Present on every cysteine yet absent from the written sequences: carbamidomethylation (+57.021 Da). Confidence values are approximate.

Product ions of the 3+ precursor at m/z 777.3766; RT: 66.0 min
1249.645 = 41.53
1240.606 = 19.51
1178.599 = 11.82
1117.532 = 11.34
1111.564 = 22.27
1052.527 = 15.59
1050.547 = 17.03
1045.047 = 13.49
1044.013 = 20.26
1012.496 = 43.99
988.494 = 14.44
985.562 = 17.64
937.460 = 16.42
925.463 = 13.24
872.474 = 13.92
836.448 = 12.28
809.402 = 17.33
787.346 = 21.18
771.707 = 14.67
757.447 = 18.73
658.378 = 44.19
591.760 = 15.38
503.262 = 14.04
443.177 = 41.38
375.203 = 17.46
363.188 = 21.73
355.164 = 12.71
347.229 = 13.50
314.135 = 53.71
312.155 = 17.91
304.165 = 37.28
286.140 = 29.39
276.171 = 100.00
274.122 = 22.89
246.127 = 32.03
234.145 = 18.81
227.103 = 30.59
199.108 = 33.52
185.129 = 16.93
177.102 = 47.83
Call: PEQNSNFLDHYLDVPVDLSK, 90%
Molecular formula: C104H156N26O35; Mass error: -6.3 ppm; Matched intensity: 34%; Bonds covered: 9 of 19; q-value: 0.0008; Protein's organism: Psylliodes chrysocephalus; Observed mass: 2329.108 Da; Peptide ends: one end was not made by the enzyme
Explained peaks:
234.145	y2
347.229	y3
658.378	y6
757.447	y7
872.474	y8
985.562	y9
988.494	y17++
1052.527	y18++
227.103	b2
355.164	b3
591.760	b10++
787.346	b13++
1044.013	y18-NH3++
199.108	a2
771.707	p-NH3+++
312.155	int(DVP)
375.203	int(NFL)

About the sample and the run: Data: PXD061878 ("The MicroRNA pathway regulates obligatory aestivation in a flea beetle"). Species of origin: Psylliodes chrysocephalus. Recorded for this sample: material: whole body, adult females (pool of 4). Digestion: trypsin. The instrument in this experiment was Q Exactive; ions were fragmented by HCD.